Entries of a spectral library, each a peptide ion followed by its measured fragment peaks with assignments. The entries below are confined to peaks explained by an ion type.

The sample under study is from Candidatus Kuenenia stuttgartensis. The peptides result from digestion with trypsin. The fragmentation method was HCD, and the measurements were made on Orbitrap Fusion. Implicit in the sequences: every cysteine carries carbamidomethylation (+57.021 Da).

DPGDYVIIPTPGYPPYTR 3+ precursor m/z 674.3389
-----
136.077  20 <imm Y>
155.082  20 <internal PG>
171.114  14 <internal PT-CO>
181.098  4 <internal PT-H2O>
185.093  6 <a2>
199.109  11 <internal PT>
213.088  4 <b2>
263.140  3 <internal YV>
270.110  14 <b3>
317.173  32 <y5^2+>
318.146  15 <internal PGY>
376.225  4 <internal YVI>
385.137  10 <b4>
433.174  11 <internal PGDY>
475.743  25 <y8^2+>
520.206  4 <a5>
532.243  20 <internal PGDYV>
536.286  25 <y4>
548.202  11 <b5>
616.312  6 <y5-NH3>
619.276  4 <a6>
633.339  100 <y5>
645.328  13 <internal PGDYVI>
647.271  39 <b6>
760.355  49 <b7>
796.403  14 <y6>
853.425  28 <y7>
873.440  35 <b8>
950.478  71 <y8>
1051.525  6 <y9>
1130.569  15 <y10-H2O>
1148.580  16 <y10>
-----
Probability correct: 99%

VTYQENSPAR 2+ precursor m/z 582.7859
-----
136.076  61 <imm Y>
173.129  34 <a2>
175.120  8 <y1>
183.114  7 <b2-H2O>
201.125  26 <b2>
237.125  22 <internal TY-CO>
246.157  2 <y2>
247.109  2 <internal TY-H2O>
258.110  3 <internal QE>
265.120  7 <internal TY>
292.131  25 <internal YQ>
326.184  5 <y3-NH3>
343.211  20 <y3>
346.178  11 <b3-H2O>
392.193  13 <y7-H2O^2+>
393.178  4 <internal TYQ>
401.198  7 <y7^2+>
421.174  3 <internal YQE>
430.243  19 <y4>
474.217  8 <y8-NH3^2+>
482.730  12 <y8^2+>
492.248  2 <b4>
527.260  4 <y5-NH3>
533.254  3 <y9^2+>
544.287  44 <y5>
621.297  4 <b5>
655.319  7 <y6-H2O>
656.300  5 <y6-NH3>
673.330  100 <y6>
783.378  6 <y7-H2O>
784.362  27 <y7-NH3>
801.389  85 <y7>
947.426  7 <y8-NH3>
964.453  95 <y8>
1047.490  3 <y9-H2O>
1048.479  3 <y9-NH3>
1065.501  25 <y9>
-----
Probability correct: 99%

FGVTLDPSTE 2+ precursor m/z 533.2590
-----
120.082  72 <imm F>
129.103  14 <internal GV-CO>
130.051  25 <y1-H2O>
148.061  100 <y1>
157.098  9 <internal GV>
167.082  13 <internal PS-H2O>
177.103  15 <a2>
185.093  24 <internal PS>
187.145  12 <internal TL-CO>
189.088  9 <internal ST>
201.125  16 <internal VT>
205.098  61 <b2>
213.088  15 <internal DP>
215.140  14 <internal TL>
231.099  74 <y2-H2O>
240.136  16 <internal GVT-H2O>
249.110  100 <y2>
258.146  16 <internal GVT>
268.131  21 <internal PST-H2O>
282.110  14 <internal DPS-H2O>
286.141  11 <internal PST>
300.121  25 <internal DPS>
304.167  24 <b3>
318.132  11 <y3-H2O>
330.168  36 <internal TLD>
336.142  12 <y3>
371.231  8 <internal GVTL>
387.205  31 <b4-H2O>
405.215  21 <b4>
415.185  16 <y4-H2O>
429.237  7 <internal VTLD>
433.195  75 <y4>
490.305  13 <a5>
500.289  13 <b5-H2O>
518.301  12 <b5>
548.223  18 <y5>
615.318  17 <b6-H2O>
633.327  33 <b6>
799.403  15 <b8-H2O>
-----
Probability correct: 99%